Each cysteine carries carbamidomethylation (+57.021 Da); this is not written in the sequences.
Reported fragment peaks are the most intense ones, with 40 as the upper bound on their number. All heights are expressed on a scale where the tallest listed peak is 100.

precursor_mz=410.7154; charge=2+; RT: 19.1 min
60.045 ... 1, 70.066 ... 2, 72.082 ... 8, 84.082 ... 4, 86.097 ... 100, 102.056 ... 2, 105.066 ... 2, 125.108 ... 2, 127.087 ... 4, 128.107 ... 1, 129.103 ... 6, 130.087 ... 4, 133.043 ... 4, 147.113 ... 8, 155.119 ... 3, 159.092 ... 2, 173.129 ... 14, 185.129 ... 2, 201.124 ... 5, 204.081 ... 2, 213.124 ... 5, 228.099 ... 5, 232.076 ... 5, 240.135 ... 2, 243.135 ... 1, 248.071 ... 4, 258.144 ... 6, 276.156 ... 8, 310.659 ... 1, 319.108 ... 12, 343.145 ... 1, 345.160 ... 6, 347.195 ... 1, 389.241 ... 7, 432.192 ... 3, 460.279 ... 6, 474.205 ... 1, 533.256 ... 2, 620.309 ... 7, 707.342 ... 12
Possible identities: {"LSCALEK": "99%"}
Precursor error: +0.3 ppm; Share of listed intensity explained: 86%; Cleavages seen: 6 of 6; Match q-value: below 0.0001; Organism: Gibberella zeae
Peak identities: 60.05 S immonium | 84.08 K-NH3 immonium | 86.10 L/I immonium | 102.06 E immonium | 129.10 y1-H2O | 130.09 y1-NH3 | 133.04 C(cam) immonium | 147.11 y1 | 173.13 a2 | 185.13 int. AL | 201.12 b2 | 204.08 int. CA-CO | 232.08 int. CA | 243.14 int. LE | 248.07 int. SC | 258.14 y2-H2O | 276.16 y2 | 310.66 y5^2 | 319.11 int. SCA | 343.15 b3-H2O | 345.16 int. CAL | 389.24 y3 | 432.19 b4 | 460.28 y4 | 474.21 int. CALE | 620.31 y5 | 707.34 y6

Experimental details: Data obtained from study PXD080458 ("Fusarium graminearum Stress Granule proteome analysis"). Biological source: Fusarium graminearum. Sample conditions: extract: stress granule-enriched fraction. Proteins were proteolysed with trypsin. Acquisition instrument: Q Exactive.